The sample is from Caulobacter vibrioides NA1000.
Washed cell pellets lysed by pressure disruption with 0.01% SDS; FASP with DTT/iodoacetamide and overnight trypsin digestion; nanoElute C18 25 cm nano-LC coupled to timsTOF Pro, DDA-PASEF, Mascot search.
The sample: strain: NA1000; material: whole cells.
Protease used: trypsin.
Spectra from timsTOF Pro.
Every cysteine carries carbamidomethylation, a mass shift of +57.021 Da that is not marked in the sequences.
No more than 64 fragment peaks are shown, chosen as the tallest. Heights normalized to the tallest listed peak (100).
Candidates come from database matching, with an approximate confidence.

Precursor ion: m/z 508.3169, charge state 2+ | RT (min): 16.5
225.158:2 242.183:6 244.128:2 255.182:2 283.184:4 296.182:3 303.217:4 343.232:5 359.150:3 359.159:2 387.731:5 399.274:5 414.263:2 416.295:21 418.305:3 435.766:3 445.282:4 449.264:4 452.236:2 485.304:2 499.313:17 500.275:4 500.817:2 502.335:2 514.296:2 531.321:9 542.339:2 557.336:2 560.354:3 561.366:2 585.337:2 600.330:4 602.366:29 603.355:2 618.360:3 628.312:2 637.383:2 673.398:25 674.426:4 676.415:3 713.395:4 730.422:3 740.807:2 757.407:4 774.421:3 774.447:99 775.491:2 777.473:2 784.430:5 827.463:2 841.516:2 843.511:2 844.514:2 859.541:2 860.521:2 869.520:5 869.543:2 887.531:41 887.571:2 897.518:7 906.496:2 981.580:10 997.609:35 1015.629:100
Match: KLTAADLKR
ID confidence: 99%
Molecular formula: C44H82N14O13; Precursor mass error: +0.7 ppm; Matched intensity: 54%; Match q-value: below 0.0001; Protein's organism: Caulobacter vibrioides; Neutral mass: 1014.619 Da; Residues whose order the peaks leave open: none
What each peak is:
* 774.447 = y7
* 887.531 = y8
* 602.366 = y5
* 673.398 = y6
* 416.295 = y3
* 499.313 = precursor-H2O(2+)
* 531.321 = y4
* 242.183 = b2
* 869.520 = y8-H2O
* 399.274 = y3-NH3
* 343.232 = b3
* 387.731 = y7(2+)
* 600.330 = b6
* 757.407 = y7-NH3
* 303.217 = y2
* 514.296 = y4-NH3
* 244.128 = internal-TAA
* 485.304 = b5
* 585.337 = y5-NH3
* 225.158 = b2-NH3
* 414.263 = b4
* 841.516 = b8